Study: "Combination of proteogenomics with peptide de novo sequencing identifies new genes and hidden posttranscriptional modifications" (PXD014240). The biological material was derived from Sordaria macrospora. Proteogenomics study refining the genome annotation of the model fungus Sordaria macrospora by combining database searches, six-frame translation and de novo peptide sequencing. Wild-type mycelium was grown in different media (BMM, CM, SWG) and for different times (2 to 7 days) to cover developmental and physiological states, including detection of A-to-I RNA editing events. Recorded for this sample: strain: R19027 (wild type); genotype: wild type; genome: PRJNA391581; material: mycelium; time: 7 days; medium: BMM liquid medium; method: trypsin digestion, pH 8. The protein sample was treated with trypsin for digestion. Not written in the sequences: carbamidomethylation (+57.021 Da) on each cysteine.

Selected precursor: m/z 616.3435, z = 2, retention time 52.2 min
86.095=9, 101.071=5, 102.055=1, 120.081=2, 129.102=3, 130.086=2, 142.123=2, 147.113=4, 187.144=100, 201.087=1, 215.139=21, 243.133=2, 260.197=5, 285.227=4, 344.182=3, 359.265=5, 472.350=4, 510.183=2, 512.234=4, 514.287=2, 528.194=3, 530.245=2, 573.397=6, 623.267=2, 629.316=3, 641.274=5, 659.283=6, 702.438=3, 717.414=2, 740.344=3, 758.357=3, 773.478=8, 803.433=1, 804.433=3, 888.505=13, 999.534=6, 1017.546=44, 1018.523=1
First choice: TIEDAETLVLK
Confidence: 99%
Theoretical neutral mass: 1230.6707 Da | Precursor error: +1.4 ppm | Matched intensity: 87% | Bonds covered: 9 of 10 | Protein's organism: Sordaria macrospora | Peptide ends: one end was not made by the enzyme | Order not fixed by the main ion series: T1-I2
Peak identities:
86.095  L/I immonium
102.055  E immonium
129.102  y1-H2O
130.086  y1-NH3
147.113  y1
187.144  a2
201.087  internal AE
215.139  b2
243.133  internal IE
260.197  y2
344.182  b3
359.265  y3
472.350  y4
512.234  b5-H2O
530.245  b5
573.397  y5
641.274  b6-H2O
659.283  b6
702.438  y6
773.478  y7
888.505  y8
999.534  y9-H2O
1017.546  y9